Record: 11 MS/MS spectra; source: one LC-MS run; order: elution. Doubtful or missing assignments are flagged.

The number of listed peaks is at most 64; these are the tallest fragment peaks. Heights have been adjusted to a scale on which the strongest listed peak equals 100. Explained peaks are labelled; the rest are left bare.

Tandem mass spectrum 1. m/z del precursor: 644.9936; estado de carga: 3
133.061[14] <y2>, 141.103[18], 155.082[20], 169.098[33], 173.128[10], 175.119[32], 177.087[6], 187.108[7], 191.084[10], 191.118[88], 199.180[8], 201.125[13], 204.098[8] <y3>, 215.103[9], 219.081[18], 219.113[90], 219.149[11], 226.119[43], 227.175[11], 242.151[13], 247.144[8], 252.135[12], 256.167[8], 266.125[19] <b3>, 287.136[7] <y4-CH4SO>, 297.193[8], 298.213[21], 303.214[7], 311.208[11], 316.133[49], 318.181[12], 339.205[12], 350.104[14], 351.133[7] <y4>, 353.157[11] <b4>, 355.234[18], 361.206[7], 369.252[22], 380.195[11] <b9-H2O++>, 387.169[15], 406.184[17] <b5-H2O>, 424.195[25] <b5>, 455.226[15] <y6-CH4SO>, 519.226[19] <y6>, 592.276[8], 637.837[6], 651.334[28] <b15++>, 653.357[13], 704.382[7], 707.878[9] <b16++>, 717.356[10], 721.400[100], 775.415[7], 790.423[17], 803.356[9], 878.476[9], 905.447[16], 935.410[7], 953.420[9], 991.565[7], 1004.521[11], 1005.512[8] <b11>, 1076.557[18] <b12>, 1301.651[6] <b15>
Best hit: AGHSAPAKGDLAPGAIPAM[Oxidation]AGG [0.99]
Modified residues: oxidation on M19

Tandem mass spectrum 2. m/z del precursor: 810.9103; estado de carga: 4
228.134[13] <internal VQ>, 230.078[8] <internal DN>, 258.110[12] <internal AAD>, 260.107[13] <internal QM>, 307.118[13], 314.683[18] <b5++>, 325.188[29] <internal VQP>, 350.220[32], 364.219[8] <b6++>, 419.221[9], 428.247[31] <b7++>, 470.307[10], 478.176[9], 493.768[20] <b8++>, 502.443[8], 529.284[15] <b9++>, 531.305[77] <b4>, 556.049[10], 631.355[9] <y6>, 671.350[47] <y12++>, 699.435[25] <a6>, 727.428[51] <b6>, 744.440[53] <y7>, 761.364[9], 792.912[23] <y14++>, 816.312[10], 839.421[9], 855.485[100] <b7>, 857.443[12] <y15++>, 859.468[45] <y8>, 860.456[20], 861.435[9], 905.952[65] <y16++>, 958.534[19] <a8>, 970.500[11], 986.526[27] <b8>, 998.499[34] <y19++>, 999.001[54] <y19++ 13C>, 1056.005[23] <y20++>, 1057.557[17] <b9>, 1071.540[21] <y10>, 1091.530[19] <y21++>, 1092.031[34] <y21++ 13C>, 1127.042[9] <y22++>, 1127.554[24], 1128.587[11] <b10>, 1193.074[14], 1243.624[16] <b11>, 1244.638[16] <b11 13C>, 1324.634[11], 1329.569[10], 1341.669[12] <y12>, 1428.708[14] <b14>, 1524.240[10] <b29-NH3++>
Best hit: FRVQPVQMAADGGAPEKDNRPDDIVAGQTR via the M+2 peak [0.99]
Modified residues: none

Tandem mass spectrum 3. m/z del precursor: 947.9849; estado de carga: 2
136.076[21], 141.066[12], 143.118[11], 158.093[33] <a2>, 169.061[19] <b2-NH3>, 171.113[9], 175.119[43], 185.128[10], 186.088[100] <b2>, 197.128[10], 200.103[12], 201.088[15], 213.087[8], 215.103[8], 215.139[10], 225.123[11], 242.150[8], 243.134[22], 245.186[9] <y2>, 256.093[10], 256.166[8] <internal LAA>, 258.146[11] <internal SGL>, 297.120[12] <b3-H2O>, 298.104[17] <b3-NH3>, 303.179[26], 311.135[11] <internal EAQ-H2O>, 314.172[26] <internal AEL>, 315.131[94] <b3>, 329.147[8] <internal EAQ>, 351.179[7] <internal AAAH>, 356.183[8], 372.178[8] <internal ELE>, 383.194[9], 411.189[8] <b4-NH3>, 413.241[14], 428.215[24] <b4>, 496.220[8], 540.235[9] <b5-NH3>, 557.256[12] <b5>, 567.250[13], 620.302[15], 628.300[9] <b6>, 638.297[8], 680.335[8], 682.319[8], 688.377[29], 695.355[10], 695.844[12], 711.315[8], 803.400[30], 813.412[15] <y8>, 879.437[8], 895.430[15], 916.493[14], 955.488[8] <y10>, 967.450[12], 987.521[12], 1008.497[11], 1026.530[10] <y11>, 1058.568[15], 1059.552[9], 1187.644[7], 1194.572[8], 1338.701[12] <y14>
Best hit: NAELEAQLAAAHSEASGLL [0.99]
Modified residues: none

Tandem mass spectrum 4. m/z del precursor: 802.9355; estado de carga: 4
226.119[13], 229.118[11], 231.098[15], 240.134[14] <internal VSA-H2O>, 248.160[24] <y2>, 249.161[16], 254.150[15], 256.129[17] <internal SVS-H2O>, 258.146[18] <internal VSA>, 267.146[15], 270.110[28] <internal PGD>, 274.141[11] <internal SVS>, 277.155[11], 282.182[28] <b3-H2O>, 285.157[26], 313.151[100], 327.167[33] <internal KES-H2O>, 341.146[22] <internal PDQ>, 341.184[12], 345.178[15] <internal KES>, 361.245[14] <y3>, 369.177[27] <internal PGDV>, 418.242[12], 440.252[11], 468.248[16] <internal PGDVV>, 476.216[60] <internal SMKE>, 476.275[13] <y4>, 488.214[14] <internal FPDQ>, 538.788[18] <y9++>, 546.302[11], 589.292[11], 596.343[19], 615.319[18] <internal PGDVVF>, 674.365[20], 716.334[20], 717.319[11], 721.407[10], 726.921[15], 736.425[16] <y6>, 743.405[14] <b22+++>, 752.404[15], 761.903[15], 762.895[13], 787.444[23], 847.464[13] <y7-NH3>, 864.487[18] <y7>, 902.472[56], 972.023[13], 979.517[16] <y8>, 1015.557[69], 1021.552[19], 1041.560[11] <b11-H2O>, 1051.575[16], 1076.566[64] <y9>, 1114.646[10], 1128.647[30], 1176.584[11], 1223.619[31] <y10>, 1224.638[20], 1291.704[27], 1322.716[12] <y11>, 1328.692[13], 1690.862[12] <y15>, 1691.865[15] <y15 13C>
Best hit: VISVSAVGSMKESIKPGDVVFPDQFIDLTK via the M+2 peak [0.90]
Modified residues: none

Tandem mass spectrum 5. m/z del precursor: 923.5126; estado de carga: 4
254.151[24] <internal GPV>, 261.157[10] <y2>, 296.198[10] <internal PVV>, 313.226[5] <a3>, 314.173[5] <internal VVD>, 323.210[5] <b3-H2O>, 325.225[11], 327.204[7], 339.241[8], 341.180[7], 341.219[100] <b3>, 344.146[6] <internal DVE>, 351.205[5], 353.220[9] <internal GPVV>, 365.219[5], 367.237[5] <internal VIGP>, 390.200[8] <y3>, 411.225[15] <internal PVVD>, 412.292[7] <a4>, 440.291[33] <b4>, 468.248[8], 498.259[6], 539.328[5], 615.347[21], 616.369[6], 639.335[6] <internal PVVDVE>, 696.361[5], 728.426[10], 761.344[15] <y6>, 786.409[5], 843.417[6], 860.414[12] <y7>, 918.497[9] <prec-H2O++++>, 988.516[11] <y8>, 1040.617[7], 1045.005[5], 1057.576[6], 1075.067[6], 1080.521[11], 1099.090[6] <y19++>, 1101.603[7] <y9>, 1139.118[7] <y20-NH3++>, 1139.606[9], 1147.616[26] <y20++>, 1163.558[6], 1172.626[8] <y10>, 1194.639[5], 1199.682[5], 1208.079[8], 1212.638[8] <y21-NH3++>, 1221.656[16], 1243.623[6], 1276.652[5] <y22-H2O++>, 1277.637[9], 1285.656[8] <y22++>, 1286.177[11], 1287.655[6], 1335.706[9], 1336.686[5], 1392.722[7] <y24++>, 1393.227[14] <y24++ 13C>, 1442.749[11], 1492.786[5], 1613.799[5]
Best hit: VIQVIGPVVDVEFPPGRLPNIYNALKVNQEENK via the M+2 peak [0.70]; VIQVIGPVVDVEFPPGRLPNIYN[Deamidated]ALKVNQEENK via the M+1 peak [0.15]
Deamidation and a 13C precursor both add about 1 Da.

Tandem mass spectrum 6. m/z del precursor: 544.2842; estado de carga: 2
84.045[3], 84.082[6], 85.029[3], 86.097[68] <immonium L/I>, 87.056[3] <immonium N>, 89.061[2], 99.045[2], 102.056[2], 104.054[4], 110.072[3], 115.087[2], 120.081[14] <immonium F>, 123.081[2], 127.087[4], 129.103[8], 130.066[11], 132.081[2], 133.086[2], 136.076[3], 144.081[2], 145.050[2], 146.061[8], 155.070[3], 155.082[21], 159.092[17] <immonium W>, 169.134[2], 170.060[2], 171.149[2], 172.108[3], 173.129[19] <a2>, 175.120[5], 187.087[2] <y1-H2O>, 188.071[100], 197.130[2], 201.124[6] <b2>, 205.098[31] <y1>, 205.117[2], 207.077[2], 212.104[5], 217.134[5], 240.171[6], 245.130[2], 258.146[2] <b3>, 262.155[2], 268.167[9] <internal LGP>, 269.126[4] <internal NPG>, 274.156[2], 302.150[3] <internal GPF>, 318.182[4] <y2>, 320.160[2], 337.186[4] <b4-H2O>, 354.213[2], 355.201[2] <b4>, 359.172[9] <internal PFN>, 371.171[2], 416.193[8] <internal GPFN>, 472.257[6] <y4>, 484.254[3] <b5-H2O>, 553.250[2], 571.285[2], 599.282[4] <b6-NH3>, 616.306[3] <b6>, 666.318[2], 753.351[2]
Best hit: SLGPFNPGIW [0.99]
Modified residues: none

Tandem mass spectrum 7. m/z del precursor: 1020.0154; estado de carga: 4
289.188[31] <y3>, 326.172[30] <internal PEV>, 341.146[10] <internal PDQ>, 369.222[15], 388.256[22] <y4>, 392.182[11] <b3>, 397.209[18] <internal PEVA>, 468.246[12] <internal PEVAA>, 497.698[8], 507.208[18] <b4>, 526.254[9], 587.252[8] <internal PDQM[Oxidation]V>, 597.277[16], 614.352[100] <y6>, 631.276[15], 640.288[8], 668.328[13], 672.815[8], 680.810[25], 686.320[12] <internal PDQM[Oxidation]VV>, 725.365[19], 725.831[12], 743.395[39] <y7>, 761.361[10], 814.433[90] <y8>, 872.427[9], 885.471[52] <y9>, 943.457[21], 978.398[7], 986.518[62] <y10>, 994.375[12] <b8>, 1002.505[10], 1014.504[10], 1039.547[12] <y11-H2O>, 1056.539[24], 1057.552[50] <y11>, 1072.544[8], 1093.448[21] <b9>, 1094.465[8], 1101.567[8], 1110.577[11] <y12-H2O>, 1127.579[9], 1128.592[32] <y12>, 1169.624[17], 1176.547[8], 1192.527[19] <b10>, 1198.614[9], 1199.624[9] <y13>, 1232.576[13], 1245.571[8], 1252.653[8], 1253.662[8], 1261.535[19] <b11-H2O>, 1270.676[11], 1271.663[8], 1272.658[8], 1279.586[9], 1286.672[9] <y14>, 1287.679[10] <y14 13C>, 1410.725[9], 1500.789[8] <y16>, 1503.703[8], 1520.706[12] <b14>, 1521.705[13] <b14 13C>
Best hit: YLDDPDQM[Oxidation]VVSVAAPMSDAKLEALLTSAAATAAEPEVAAK via the M+1 peak [0.90]
Modified residues: oxidation on M8

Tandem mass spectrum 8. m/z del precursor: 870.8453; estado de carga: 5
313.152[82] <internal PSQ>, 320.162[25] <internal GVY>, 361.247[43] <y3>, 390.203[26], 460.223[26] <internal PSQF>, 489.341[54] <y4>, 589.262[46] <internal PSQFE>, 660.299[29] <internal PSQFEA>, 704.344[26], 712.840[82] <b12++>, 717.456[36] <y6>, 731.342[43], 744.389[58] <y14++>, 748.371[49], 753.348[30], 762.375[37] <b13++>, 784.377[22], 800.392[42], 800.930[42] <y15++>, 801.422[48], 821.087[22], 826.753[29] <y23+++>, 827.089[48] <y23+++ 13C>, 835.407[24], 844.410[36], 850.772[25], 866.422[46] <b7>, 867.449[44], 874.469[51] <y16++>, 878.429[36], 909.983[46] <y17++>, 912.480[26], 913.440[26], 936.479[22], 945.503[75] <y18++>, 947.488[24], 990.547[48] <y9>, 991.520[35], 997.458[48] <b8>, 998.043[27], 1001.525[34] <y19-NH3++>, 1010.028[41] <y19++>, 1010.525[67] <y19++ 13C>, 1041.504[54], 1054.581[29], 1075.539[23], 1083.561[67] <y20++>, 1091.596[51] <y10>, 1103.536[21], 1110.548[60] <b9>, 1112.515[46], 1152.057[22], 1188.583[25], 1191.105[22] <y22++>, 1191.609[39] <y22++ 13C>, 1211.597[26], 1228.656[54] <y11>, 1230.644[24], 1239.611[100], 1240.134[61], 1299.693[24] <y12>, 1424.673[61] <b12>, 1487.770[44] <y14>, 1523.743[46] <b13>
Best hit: YGTFFHLMLEQGVYLAPSQFEAAFLSTAHTSADIDKTIK via the M+2 peak [0.98]
Modified residues: none

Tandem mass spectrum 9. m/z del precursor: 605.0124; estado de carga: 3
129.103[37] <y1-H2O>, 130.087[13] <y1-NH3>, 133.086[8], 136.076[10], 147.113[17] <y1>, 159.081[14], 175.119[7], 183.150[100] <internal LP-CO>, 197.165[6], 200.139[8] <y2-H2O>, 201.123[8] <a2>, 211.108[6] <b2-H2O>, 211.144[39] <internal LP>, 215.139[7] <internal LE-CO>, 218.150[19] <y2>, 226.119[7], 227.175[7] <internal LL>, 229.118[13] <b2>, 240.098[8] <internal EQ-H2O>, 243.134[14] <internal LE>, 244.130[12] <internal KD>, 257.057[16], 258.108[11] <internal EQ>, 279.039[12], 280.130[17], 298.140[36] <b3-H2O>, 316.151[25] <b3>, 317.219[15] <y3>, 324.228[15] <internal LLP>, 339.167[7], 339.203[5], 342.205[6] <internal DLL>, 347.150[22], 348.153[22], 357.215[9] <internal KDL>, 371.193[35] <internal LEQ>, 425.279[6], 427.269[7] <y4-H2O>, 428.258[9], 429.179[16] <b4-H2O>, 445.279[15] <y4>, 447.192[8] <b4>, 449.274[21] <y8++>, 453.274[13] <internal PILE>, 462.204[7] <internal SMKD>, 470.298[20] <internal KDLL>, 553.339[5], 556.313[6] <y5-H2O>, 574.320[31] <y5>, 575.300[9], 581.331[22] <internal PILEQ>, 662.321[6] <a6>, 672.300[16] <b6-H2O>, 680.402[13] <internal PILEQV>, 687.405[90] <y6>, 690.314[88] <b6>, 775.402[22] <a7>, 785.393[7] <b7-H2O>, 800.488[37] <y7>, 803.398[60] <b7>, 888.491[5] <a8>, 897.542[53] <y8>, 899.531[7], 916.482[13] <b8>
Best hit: [Formyl]-ISSMKDLLPILEQVAK [0.90]
Modified residues: formylation on the N-terminus

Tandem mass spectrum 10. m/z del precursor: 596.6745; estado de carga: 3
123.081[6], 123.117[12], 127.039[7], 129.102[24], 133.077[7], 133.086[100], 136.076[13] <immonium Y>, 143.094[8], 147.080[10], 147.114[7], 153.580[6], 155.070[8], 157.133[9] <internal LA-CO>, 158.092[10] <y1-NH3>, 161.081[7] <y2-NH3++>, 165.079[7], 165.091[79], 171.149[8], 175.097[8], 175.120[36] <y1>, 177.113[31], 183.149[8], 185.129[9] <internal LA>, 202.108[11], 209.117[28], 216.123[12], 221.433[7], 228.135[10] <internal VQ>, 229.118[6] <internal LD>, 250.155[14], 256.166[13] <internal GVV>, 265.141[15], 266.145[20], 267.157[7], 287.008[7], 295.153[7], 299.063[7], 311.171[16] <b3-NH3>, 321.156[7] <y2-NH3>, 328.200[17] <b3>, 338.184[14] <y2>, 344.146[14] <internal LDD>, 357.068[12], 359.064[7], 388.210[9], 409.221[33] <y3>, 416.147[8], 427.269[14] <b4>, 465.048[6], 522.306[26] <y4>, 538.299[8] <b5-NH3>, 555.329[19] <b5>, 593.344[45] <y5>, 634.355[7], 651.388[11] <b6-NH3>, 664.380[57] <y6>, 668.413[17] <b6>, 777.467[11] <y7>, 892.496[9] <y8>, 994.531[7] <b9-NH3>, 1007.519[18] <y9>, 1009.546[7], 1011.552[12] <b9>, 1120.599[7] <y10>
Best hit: [Carbamyl]-KGVVQILDDLAALAYR [0.85]
Modified residues: carbamylation on the N-terminus

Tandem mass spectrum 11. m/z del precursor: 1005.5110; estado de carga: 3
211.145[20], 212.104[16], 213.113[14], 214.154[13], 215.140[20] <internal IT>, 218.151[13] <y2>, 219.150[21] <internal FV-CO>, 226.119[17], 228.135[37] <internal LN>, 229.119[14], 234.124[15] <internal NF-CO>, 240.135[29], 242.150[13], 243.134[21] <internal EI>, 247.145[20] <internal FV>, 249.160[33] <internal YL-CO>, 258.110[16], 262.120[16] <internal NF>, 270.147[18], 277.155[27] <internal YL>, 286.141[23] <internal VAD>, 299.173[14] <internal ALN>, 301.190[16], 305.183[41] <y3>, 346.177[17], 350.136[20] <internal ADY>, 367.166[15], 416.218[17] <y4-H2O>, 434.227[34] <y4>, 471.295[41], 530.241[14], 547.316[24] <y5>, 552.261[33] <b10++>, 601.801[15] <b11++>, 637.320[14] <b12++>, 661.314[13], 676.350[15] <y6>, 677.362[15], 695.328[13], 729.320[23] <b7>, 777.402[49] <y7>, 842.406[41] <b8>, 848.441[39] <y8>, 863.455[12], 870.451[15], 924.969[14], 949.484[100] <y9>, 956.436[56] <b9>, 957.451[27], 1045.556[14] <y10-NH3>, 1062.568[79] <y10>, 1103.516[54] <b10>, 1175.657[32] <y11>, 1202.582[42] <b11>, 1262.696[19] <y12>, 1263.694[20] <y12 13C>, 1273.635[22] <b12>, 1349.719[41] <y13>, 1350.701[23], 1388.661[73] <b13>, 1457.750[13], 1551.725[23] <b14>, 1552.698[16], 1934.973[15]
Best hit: ADGREEALNFVADYLSSLITATEIESAK via the M+1 peak [0.99]
Modified residues: none

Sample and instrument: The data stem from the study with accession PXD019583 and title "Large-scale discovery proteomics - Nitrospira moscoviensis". Taxon: Nitrospira moscoviensis. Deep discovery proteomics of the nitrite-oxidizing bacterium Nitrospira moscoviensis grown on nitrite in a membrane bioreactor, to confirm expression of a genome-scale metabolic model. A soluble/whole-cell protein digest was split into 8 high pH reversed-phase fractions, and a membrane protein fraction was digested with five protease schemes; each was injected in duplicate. Sample conditions: strain: M-1; genome: NZ_CP011801.1; material: cells; medium: NOB mineral salts medium with nitrite; setting: membrane bioreactor, steady state; extract: membrane protein fraction (DDM solubilised). The protein sample was treated with trypsin for digestion. The instrument used was Q Exactive.